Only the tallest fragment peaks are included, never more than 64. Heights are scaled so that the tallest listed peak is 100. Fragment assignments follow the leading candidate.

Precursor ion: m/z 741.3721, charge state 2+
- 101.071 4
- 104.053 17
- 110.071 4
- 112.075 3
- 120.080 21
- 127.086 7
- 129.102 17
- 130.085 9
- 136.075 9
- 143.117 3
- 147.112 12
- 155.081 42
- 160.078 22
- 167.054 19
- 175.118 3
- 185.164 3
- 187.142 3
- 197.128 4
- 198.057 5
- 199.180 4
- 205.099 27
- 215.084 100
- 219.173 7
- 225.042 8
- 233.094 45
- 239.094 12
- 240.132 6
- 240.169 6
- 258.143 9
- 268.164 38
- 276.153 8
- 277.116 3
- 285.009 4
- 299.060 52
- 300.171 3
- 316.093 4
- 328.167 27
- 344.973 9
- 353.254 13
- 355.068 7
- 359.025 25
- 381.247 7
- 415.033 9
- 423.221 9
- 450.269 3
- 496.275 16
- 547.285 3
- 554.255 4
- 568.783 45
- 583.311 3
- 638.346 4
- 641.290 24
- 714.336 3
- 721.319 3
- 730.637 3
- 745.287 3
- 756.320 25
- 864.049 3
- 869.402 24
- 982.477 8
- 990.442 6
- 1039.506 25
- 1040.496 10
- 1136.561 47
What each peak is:
147.112,y1 +K
276.153,y2 +E
423.221,y3 +F
641.290,y5 +SM
756.320,y6 +D
869.402,y7 +I
982.477,y8 +L
1039.506,y9 +G
1136.561,y10 +P
568.783,y10 2+
233.094,b2 +MT
129.102,y1-H2O
130.085,y1-NH3
258.143,y2-H2O
215.084,b2-H2O
328.167,b3-H2O
205.099,a2
127.086,int(PG-CO)
155.081,int(PG)
268.164,int(IPG)
277.116,int(FE)
381.247,int(IPGL)
496.275,int(PGLID)
104.053,imm. M
120.080,imm. F
Potential peptides:
1. MTIPGLIDSMFEK [0.99]
Chemical formula: C66H108N14O20S2
Error: -0.6 ppm
Intensity explained: 67%

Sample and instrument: Enzyme: trypsin. Peptides were fragmented with HCD and the spectra were recorded on Q Exactive.